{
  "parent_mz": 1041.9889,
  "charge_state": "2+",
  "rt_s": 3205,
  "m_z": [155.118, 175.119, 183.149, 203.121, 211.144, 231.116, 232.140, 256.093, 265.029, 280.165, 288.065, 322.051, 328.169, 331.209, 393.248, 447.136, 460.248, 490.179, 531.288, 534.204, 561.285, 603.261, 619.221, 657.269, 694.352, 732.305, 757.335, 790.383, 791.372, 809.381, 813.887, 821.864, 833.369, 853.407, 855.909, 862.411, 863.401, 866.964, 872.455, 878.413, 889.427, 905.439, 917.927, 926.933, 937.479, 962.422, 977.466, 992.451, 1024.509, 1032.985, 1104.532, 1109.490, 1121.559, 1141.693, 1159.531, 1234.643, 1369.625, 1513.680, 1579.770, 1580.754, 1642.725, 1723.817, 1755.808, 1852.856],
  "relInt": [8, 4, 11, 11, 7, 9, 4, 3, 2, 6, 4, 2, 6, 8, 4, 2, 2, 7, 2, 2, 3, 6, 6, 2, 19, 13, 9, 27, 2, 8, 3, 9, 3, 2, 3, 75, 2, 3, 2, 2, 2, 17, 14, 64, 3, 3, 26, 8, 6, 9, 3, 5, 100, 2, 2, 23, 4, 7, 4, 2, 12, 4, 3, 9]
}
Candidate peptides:
#1 VMPIC(+305.07)LPSKDYAEVGR | 0.90
PTMs: glutathionylation on C5 | Formula: C88H143N23O29S3 | Error: +2.3 ppm | Intensity explained: 60% | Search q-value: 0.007 | Organism: Homo sapiens | Measured neutral mass: 2081.963 Da | Residues whose order the peaks leave open: none
Fragment assignments: 1121.559 y10; 926.933 y14++; 1234.643 y11; 694.352 y6; 917.927 y14-H2O++; 732.305 internal-PIC(+305.07)L; 1642.725 y12; 203.121 a2; 183.149 internal-PI-CO; 231.116 b2; 1852.856 y14; 1032.985 parent-H2O++; 821.864 y12++; 809.381 y7; 992.451 y15++; 331.209 y3; 211.144 internal-PI; 619.221 internal-PIC(+305.07); 328.169 b3; 1024.509 y9; 175.119 y1; 232.140 y2; 937.479 y8; 1755.808 y13; 1104.532 y10-NH3; 561.285 y10++; 962.422 b6; 531.288 y5; 460.248 y4; 878.413 y13++; 791.372 y7-H2O

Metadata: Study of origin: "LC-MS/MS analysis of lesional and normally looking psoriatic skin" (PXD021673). This one is from Homo sapiens. Sample details: material: healthy skin; clinical group: healthy volunteer. The peptides result from digestion with trypsin. Acquisition: HCD on Q Exactive.